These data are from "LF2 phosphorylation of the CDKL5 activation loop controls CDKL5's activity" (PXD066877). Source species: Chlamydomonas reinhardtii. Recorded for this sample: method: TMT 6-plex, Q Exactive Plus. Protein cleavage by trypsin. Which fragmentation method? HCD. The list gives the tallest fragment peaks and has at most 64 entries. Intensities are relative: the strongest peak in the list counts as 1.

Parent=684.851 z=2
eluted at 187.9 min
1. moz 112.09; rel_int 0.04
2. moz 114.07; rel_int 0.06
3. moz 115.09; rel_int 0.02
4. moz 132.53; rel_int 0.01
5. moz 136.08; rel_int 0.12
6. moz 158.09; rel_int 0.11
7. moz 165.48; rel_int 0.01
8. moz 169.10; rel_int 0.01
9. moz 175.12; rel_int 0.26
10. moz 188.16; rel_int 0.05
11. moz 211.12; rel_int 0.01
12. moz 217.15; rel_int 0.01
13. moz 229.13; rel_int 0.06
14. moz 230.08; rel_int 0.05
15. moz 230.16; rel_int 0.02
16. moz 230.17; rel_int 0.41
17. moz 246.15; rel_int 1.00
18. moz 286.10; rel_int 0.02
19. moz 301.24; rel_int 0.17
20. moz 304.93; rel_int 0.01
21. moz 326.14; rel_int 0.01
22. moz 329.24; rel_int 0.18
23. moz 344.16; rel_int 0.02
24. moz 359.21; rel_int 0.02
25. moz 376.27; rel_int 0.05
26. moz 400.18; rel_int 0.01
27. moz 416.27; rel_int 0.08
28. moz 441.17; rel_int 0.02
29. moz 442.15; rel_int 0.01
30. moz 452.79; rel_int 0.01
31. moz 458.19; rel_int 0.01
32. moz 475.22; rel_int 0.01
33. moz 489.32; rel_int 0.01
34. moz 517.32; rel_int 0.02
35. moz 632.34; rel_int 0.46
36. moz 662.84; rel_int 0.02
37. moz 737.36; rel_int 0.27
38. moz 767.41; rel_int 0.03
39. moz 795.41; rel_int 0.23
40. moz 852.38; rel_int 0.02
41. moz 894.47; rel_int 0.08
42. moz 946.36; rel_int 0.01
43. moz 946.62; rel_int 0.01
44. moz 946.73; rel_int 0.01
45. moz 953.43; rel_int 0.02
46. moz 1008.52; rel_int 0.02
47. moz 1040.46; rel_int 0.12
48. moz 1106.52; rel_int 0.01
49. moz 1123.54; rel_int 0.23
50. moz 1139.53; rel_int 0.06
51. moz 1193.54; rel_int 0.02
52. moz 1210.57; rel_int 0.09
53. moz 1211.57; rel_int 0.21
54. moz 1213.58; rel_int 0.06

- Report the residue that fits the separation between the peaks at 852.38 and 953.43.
  The peaks are 101.05 apart, matching threonine (T) with residue mass 101.05.

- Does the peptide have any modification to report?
  Yep: a TMT 6/10/11-plex tag on the N-terminus.

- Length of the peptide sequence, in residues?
  It contains 10 residues.

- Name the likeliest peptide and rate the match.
  1) [+229.1629]-VSTDYVNDAR, high

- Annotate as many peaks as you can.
  112.09 [immonium R-NH3], 136.08 [immonium Y], 158.09 [y1-NH3], 175.12 [y1], 229.13 [y2-NH3], 230.08 [int. ND], 230.17 [whole tag], 246.15 [y2], 301.24 [a1], 329.24 [b1], 344.16 [y3-NH3], 400.18 [int. VNDA], 416.27 [b2], 458.19 [y4-NH3], 475.22 [y4], 489.32 [a3], 517.32 [b3], 632.34 [b4], 737.36 [y6], 767.41 [a5], 795.41 [b5], 852.38 [y7], 894.47 [b6], 953.43 [y8], 1008.52 [b7], 1040.46 [y9], 1106.52 [b8-NH3], 1123.54 [b8]

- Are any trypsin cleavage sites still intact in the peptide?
  Zero missed sites.

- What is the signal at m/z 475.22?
  Identity of m/z 475.22: y4 - the last 4 residues (NDAR), charge 1+.

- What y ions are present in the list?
  y1, y2, y4, y6, y7, y8 and y9.